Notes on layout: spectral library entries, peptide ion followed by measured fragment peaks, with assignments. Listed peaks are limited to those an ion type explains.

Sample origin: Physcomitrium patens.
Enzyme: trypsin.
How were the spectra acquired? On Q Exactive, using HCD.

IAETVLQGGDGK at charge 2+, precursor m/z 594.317
157.133;859 = a2
185.128;1000 = b2
201.087;482 = int. AE
433.204;712 = y5
544.231;331 = y6-NH3
561.259;388 = y6
674.344;789 = y7
773.411;336 = y8
874.456;491 = y9
1003.495;728 = y10
1074.542;526 = y11
Confidence: 0.99

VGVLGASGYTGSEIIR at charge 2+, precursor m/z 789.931
136.076;203 = immonium Y
157.097;143 = b2
171.113;295 = int. LG
175.118;170 = y1
185.165;158 = int. VL-CO
213.160;75 = int. VL
256.165;620 = b3
270.179;184 = int. GVL
327.203;158 = int. GVLG
497.306;86 = b6
674.378;219 = y6
775.432;335 = y7
938.491;213 = y8
995.521;510 = y9
1082.549;705 = y10
1153.597;344 = y11
1193.563;98 = y12-NH3
1210.611;1000 = y12
1323.685;140 = y13
Confidence: 0.99